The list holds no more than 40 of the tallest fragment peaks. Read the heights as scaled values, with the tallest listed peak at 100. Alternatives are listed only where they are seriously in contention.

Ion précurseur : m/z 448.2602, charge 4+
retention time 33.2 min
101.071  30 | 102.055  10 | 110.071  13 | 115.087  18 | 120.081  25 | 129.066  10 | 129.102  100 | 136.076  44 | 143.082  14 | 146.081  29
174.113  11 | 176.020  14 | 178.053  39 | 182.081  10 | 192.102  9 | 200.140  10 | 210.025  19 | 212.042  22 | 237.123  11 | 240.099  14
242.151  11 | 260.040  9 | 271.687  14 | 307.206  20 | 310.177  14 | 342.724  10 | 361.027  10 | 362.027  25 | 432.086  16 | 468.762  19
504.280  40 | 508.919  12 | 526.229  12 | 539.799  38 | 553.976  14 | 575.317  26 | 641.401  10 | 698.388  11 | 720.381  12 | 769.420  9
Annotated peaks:
182.08 y1
310.18 y2
468.76 y8(2+)
504.28 y9(2+)
539.80 y10(2+)
575.32 y11(2+)
242.15 b2
641.40 b6
101.07 Q immonium
102.06 E immonium
136.08 Y immonium
Matches:
1. LQKSLAAAAGKQELAKY (90%)
PTMs: none
Monoisotopic mass: 1789.0098 Da
Precursor error: +1.1 ppm
Share of listed intensity explained: 32%
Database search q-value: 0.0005

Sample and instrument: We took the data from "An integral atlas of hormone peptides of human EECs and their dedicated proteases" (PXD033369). Sample from Homo sapiens. Sample details: genotype: wild type. The experiment did not involve protease digestion of the sample. The instrument in this experiment was Orbitrap Exploris 480.